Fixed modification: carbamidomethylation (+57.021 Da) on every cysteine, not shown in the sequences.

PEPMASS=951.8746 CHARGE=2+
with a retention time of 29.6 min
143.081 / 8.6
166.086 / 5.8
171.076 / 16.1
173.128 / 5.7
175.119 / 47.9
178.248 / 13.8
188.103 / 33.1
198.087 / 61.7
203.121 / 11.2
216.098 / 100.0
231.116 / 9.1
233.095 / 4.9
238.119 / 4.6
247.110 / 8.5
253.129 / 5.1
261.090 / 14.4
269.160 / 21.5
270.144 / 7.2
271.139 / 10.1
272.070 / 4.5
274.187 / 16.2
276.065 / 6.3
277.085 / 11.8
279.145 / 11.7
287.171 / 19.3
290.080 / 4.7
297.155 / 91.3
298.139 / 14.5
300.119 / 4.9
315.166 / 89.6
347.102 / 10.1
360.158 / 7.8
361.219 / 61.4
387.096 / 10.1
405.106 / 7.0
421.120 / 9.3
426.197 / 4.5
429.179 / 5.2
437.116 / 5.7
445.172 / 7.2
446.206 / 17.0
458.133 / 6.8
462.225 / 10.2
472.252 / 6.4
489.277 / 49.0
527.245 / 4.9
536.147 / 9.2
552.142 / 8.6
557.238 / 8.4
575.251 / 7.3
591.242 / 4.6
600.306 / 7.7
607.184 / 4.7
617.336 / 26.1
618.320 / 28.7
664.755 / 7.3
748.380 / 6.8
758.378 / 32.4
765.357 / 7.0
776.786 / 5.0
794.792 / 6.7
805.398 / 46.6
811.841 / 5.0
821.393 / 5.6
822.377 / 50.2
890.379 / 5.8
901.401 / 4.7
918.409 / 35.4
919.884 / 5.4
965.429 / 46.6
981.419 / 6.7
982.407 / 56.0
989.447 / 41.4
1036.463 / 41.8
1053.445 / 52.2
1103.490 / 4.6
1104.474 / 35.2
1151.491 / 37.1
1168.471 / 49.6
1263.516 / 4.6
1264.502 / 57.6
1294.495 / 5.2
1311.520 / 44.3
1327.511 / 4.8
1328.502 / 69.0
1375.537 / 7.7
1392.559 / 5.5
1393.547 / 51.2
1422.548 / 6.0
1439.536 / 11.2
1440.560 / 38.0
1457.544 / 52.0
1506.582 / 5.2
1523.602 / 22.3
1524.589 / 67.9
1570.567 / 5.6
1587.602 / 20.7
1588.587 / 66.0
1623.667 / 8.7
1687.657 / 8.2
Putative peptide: NTVMECDACGM(+15.99)Q(+0.98)QSVR (95%)
PTMs: oxidation on M11 and deamidation on Q12
Precursor mass error: -1.6 ppm
Share of listed intensity explained: 72%
Bonds covered: 14 of 15
From protein: Cartilage oligomeric matrix protein (COMP, P49747)
Species: Homo sapiens
Precursor neutral mass: 1901.735 Da
Residues the ladder does not order: N1-T2
Marked peaks: 175.119 (y1) | 188.103 (a2) | 198.087 (b2-H2O) | 203.121 (VM-CO internal) | 216.098 (b2) | 231.116 (VM internal) | 233.095 (ME-CO internal) | 261.090 (ME internal) | 272.070 (EC-H2O internal) | 274.187 (y2) | 276.065 (CD internal) | 277.085 (M(+15.99)Q(+0.98) internal) | 287.171 (a3) | 290.080 (EC internal) | 297.155 (b3-H2O) | 298.139 (b3-NH3) | 315.166 (b3) | 347.102 (CDA internal) | 360.158 (VME internal) | 361.219 (y3) | 387.096 (ECD-H2O internal) | 405.106 (ECD internal) | 421.120 (MEC internal) | 429.179 (b4-NH3) | 446.206 (b4) | 472.252 (y4-NH3) | 489.277 (y4) | 536.147 (MECD internal) | 557.238 (b5-H2O) | 575.251 (b5) | 600.306 (y5-H2O) | 618.320 (y5) | 664.755 (y11++) | 758.378 (y7-CH4SO) | 765.357 (y6) | 794.792 (y13++) | 822.377 (y7) | 918.409 (y8-CH4SO) | 982.407 (y8) | 989.447 (y9-CH4SO) | 1053.445 (y9) | 1104.474 (y10-CH4SO) | 1168.471 (y10) | 1264.502 (y11-CH4SO) | 1328.502 (y11) | 1393.547 (y12-CH4SO) | 1439.536 (y12-H2O) | 1457.544 (y12) | 1524.589 (y13-CH4SO) | 1570.567 (y13-H2O) | 1588.587 (y13) | 1687.657 (y14)

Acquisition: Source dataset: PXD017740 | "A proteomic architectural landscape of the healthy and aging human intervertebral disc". The sample derives from Homo sapiens. Sample conditions: material: intervertebral disc; extract: 4M guanidine hydrochloride extract, tryptic peptides; fraction: high pH reversed-phase fraction 2. The proteins had been digested by trypsin. Acquisition: HCD on Orbitrap Fusion Lumos.